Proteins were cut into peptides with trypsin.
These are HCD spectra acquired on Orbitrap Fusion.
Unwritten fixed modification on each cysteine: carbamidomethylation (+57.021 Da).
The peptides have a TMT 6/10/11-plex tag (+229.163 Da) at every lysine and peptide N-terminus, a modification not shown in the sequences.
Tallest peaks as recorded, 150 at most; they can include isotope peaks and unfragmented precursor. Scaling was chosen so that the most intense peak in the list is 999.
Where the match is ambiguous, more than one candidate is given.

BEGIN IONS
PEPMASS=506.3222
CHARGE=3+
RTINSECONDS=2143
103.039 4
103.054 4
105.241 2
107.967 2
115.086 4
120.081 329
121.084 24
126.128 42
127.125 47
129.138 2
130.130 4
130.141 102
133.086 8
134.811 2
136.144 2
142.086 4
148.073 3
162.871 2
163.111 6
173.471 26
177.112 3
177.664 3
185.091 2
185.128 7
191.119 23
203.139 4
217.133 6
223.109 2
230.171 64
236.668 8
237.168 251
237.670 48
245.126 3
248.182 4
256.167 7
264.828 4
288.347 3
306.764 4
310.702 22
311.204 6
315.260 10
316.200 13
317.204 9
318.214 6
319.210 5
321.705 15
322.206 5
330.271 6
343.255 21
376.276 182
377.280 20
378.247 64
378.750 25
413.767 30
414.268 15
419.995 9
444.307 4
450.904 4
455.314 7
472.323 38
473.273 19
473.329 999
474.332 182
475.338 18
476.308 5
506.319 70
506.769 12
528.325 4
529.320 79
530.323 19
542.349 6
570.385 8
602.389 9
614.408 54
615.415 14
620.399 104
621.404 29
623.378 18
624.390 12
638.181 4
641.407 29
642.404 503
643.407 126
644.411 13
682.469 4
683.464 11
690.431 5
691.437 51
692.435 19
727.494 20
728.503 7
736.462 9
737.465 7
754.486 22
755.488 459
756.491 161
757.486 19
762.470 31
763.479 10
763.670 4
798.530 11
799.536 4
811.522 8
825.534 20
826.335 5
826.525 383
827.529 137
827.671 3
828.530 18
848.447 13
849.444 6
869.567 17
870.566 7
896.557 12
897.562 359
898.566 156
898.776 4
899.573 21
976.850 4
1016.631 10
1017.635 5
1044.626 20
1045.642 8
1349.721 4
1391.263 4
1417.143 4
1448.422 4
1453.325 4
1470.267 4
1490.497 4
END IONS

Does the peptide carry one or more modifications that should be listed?
No.

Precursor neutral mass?
First m/z − 1.00728, then × 3: 1515.945 Da.

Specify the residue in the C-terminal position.
Lysine, K.

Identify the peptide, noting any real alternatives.
IEGLLAAFPK (0.99)

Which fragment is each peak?
473.329 y2+, 642.404 b4+, 755.488 b5+, 826.525 b6+, 897.562 b7+, 120.081 immonium F, 237.168 y2++, 376.276 y1+, 474.332 y2+ isotope, 756.491 b5+ isotope, 898.566 b7+ isotope, 827.529 b6+ isotope, 643.407 b4+ isotope, 620.399 y3+, 130.141 reporter ion, 529.320 b3+, 506.319 p+++, 230.171 cleaved tag, 614.408 a4+, 691.437 y4+, 237.670 y2++ isotope, 127.125 reporter ion, 126.128 reporter ion, 762.470 y5+, 621.404 y3+ isotope, 121.084 immonium F isotope, 310.702 y3++, 899.573 b7+ 2nd isotope, 343.255 b1+, 1044.626 b8+, 727.494 a5+, 377.280 y1+ isotope, 692.435 y4+ isotope, 530.323 b3+ isotope, 475.338 y2+ 2nd isotope, 828.530 b6+ 2nd isotope, 869.567 a7+, 615.415 a4+ isotope, 644.411 b4+ 2nd isotope, 624.390 b4-H2O+, 798.530 a6+, 315.260 a1+, 763.479 y5+ isotope, 1016.631 a8+, 602.389 y3-H2O+, 870.566 a7+ isotope, 728.503 a5+ isotope, 256.167 internal LAA, 185.128 internal LA, 311.204 y3++ isotope, 1017.635 a8+ isotope, 799.536 a6+ isotope, 130.130 reporter ion, 444.307 a2+, 129.138 reporter ion

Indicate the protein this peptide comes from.
Coatomer subunit delta (CHLRE_02g089100v5, A8I901), residues 29 to 38.

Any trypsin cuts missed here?
None were missed.